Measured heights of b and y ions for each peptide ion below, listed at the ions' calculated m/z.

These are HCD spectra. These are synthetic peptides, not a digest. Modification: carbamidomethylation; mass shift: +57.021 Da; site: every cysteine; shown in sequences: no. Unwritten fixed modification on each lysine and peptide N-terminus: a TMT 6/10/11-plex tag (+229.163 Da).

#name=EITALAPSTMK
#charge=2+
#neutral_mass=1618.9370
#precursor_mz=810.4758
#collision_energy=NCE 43
#m/z	relative abundance	Annotation
359.213	100	b1
644.382	83	b4
792.449	62	y5
573.345	61	b3
757.466	47	b5
472.297	42	b2
376.276	35	y1
828.503	25	b6
863.486	19	y6
507.316	17	y2
608.364	15	y3
695.396	7	y4
976.570	5	y7
1047.607	3	y8
1148.655	3	y9

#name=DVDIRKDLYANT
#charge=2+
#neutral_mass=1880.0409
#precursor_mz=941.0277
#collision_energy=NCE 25
#m/z	relative abundance	Annotation
768.933	100	y11++
650.885	92	b7++
661.885	84	y9++
559.292	53	b3
881.499	50	b11++
824.477	30	b10++
1322.763	25	y9
788.959	21	b9++
707.427	13	b8++
345.197	9	b1
593.371	4	b6++
828.478	4	b5
1300.763	4	b7
672.377	3	b4
719.399	3	y10++
1053.578	3	y7
1536.858	3	y11
444.266	2	b2
581.293	2	y5
605.343	2	y8++
1209.679	2	y8
234.108	1	y2

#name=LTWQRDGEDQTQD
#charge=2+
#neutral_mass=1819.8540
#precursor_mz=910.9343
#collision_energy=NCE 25
#m/z	relative abundance	Annotation
665.833	100	b9++
844.416	51	b12++
343.254	16	b1
780.386	14	b11++
1029.568	12	b6
515.288	11	b6++
1478.614	11	y12
792.301	10	y7
1330.659	10	b9
262.103	8	y2
491.210	8	y4
608.320	8	b8++
729.862	7	b10++
444.302	6	b2
363.151	4	y3
630.381	4	b3
1377.567	4	y11
1191.487	3	y10

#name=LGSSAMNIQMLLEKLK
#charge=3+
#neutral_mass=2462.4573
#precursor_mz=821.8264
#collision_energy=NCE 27
#m/z	relative abundance	Annotation
376.276	100	y1
890.460	89	b7
988.060	89	b14++
1061.112	89	y15++
423.812	78	y3++
1044.602	78	b15++
489.360	67	y2
975.660	67	y4
1088.744	67	y5
343.254	44	b1
544.876	44	y5++
645.377	44	b5
776.417	44	b6
846.618	44	y3
1003.544	44	b8
1131.603	44	b9
1201.828	44	y6
488.334	33	y4++
989.086	33	y13++
1332.869	33	y7
487.308	22	b3
666.938	22	y7++
730.967	22	y8++
787.509	22	y9++
844.531	22	y10++
910.051	22	y11++
1032.602	22	y14++
1262.643	22	b10
1375.728	22	b11
1460.927	22	y8
1617.854	22	b13
400.276	11	b2
574.340	11	b4
945.570	11	y12++

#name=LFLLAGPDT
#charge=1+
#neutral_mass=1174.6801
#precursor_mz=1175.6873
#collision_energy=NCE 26
#m/z	relative abundance	Annotation
787.528	100	b5
716.491	84	b4
844.549	58	b6
603.407	49	b3
1056.629	27	b8
490.323	18	b2
343.254	8	b1
833.440	4	y8
389.167	3	y4
573.288	3	y6
332.145	2	y3
460.204	2	y5
686.372	2	y7

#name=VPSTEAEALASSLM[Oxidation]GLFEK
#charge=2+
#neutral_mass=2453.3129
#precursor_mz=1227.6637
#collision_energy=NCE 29
#m/z	relative abundance	Annotation
329.239	100	b1
376.276	26	y1
1127.615	24	b9
652.387	19	y3
1198.652	19	b10
1327.713	19	y10
822.492	17	y5
943.493	17	b7
1014.531	17	b8
1063.548	17	y18++
1256.676	17	y9
505.318	14	y2
743.414	12	b5
814.451	10	b6
969.528	10	y6
1169.644	7	y8
1440.797	7	y11
1511.834	7	y12
513.323	5	b3
614.371	5	b4
1082.612	5	y7
1285.684	5	b11
1372.716	5	b12
1485.800	5	b13
1632.835	5	b14
1711.914	5	y14
765.471	2	y4
1640.877	2	y13
1802.941	2	b16

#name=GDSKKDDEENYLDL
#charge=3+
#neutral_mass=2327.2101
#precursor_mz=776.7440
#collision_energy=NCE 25
#m/z	relative abundance	Annotation
717.414	100	b7++
659.900	69	b6++
964.007	46	y12++
402.219	38	b2
985.010	38	b11++
247.129	31	y2
903.478	31	b10++
1041.552	31	b12++
781.935	15	b8++
846.456	15	b9++
1099.065	15	b13++
132.102	8	y1

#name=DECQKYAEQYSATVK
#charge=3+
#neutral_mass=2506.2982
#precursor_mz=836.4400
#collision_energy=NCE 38
#m/z	relative abundance	Annotation
376.276	100	y1
345.197	55	b1
741.869	38	b8++
560.297	37	b5++
641.829	37	b6++
475.344	36	y2
576.392	33	y3
805.898	31	b9++
677.347	29	b7++
474.240	27	b2
734.461	27	y5
762.329	24	b4
634.270	20	b3
647.429	20	y4
897.524	15	y6
887.430	11	b10++
1119.587	8	b5
1025.583	7	y7
930.946	6	b11++
1225.663	6	y9
1154.625	5	y8
1388.726	4	y10
1016.988	3	b13++
1282.650	3	b6
1482.730	3	b8

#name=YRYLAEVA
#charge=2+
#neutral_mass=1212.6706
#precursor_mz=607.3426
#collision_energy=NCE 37
#m/z	relative abundance	Annotation
513.284	100	b6++
189.123	15	y2
448.763	14	b5++
562.819	14	b7++
549.335	12	b2
1025.562	10	b6
413.245	8	b4++
896.519	3	b5
393.234	2	b1
825.482	1	b4

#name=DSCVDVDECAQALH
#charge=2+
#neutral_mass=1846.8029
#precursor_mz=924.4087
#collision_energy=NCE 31
#m/z	relative abundance	Annotation
156.077	100	y1
269.161	30	y2
806.355	27	b5
905.424	26	b6
1020.451	21	b7
340.198	18	y3
1149.493	16	b8
691.328	12	b4
1579.657	12	b12
345.197	11	b1
1692.741	10	b13
1380.561	9	b10
1508.620	8	b11
592.260	7	b3
1309.524	7	b9
828.367	5	y7
468.257	4	y4
432.229	3	b2
539.294	3	y5
699.324	3	y6
1042.462	3	y9
943.394	2	y8
1157.489	2	y10